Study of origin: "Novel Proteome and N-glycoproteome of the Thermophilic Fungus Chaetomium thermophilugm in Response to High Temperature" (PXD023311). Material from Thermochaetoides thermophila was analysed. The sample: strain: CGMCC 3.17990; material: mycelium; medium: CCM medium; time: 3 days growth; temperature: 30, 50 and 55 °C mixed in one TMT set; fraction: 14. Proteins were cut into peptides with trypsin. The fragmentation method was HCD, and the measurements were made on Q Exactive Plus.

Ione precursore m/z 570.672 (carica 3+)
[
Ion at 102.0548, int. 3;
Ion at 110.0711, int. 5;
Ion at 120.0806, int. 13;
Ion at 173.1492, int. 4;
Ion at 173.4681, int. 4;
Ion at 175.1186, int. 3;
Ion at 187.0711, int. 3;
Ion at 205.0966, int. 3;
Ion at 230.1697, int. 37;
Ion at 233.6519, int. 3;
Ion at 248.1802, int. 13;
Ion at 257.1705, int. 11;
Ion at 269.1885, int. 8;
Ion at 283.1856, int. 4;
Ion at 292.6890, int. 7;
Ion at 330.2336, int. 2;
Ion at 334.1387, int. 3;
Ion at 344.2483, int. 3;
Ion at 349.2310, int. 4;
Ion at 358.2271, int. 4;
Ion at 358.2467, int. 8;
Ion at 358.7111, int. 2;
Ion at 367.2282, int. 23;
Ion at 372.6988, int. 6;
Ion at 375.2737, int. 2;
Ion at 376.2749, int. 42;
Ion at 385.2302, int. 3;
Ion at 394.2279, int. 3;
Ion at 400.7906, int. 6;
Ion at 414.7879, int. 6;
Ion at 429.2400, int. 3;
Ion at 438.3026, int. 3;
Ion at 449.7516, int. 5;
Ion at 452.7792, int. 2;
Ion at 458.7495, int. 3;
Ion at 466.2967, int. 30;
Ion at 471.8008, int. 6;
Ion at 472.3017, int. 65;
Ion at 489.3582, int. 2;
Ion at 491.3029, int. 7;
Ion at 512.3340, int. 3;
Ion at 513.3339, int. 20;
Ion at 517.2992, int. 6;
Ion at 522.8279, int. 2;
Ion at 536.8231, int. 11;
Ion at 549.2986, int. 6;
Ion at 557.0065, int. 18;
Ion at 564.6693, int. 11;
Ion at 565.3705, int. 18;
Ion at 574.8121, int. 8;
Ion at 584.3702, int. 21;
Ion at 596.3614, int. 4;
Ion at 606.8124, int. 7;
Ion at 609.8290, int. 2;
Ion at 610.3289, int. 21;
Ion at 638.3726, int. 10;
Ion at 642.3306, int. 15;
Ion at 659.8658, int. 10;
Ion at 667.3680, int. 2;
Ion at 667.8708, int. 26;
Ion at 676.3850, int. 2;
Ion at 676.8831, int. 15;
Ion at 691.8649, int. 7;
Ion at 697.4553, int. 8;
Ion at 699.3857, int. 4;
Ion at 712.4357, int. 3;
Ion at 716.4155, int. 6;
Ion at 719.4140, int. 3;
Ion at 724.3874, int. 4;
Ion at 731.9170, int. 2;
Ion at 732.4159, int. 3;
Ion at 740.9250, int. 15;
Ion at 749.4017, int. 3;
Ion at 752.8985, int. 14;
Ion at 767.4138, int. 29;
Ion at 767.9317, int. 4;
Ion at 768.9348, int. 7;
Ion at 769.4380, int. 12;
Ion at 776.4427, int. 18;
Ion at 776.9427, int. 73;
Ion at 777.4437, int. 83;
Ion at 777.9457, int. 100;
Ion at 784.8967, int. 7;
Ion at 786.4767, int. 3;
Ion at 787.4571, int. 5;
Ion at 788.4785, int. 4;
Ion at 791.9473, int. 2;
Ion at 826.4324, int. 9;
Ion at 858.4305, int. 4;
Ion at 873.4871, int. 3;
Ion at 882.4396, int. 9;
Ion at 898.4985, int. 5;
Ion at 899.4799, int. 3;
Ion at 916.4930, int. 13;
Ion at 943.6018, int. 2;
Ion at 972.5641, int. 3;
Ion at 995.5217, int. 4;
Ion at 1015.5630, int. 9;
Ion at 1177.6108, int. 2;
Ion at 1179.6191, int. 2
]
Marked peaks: 376.2749 (y1 +K(+229.16)), 491.3029 (y2 +D), 638.3726 (y3 +F), 767.4138 (y4 +E), 882.4396 (y5 +D), 995.5217 (y6 +I), 358.2271 (b1 +(+229.16)-Q), 358.2467 (b2^2+ +K(+229.16)), 414.7879 (b3^2+ +I), 943.6018 (b4 +D), 472.3017 (b4^2+), 536.8231 (b5^2+ +E), 667.8708 (b7^2+ +FD), 749.4017 (y4-18), 330.2336 (a1), 564.6693 (prec-18^3+), 102.0548 (immonium E), 120.0806 (immonium F), 230.1697 (cleaved tag)
First choice: (+229.16)-QK(+229.16)IDEFDK(+229.16), probability 99%
Mods: a TMT 6/10/11-plex tag on the N-terminus, a TMT 6/10/11-plex tag on K2 and a TMT 6/10/11-plex tag on K8
Elemental formula: C69[13C]12H131N14[15N]3O22
Intensity explained: 27%
Protein: MICOS complex subunit MIC60 (CTHT_0073820, G0SHY5)
Protein positions: 385-392
Measured neutral mass: 1708.994 Da